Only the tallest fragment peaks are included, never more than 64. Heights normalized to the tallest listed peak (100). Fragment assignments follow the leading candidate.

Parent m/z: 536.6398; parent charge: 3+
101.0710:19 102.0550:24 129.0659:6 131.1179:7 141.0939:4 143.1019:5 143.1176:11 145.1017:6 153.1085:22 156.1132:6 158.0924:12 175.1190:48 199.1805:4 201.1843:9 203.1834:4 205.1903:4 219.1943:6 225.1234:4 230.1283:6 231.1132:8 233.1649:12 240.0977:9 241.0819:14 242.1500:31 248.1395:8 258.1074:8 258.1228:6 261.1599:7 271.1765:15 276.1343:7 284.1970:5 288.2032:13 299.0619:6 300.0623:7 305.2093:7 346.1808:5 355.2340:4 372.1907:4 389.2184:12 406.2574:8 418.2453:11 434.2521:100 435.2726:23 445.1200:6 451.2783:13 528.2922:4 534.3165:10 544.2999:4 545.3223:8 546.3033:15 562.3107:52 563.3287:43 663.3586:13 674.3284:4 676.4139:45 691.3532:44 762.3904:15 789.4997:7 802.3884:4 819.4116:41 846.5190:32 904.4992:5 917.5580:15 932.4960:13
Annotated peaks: 175.1190 [y1], 288.2032 [y2], 435.2726 [y3], 563.3287 [y4], 676.4139 [y5], 789.4997 [y6], 846.5190 [y7], 917.5580 [y8], 434.2521 [b1], 562.3107 [b2], 691.3532 [b3], 762.3904 [b4], 819.4116 [b5], 932.4960 [b6], 158.0924 [y1-NH3], 271.1765 [y2-NH3], 418.2453 [y3-NH3], 545.3223 [y4-H2O], 546.3033 [y4-NH3], 544.2999 [b2-H2O], 674.3284 [b3-NH3], 802.3884 [b5-NH3], 406.2574 [a1], 534.3165 [a2], 663.3586 [a3], 904.4992 [a6], 129.0659 [internal AG], 233.1649 [internal FL-CO], 240.0977 [internal QE-H2O], 242.1500 [internal LQ], 248.1395 [internal QF-CO], 258.1074 [internal QE], 261.1599 [internal FL], 276.1343 [internal QF], 284.1970 [internal GLL], 355.2340 [internal LLQ], 389.2184 [internal LQF], 101.0710 [immonium Q], 102.0550 [immonium E], 305.2093 [intact tag]
Best match: [iTRAQ8plex]-EQEAGLLQFLR
How sure: 99%
Close rivals: none in contention
Error: -0.6 ppm
Backbone bonds with an ion: 10 of 10
Protein: Hsp70-binding protein 1 (Hspbp1, Q6IMX7)
Precursor neutral mass: 1606.898 Da

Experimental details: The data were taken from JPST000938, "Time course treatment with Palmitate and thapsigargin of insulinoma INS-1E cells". The analysed material came from Rattus rattus. Conditions of this sample: material: INS-1E insulinoma cells; strain: INS-1E. The protease used was trypsin. The mass spectrometer used was LTQ Orbitrap Velos, with HCD as the fragmentation method.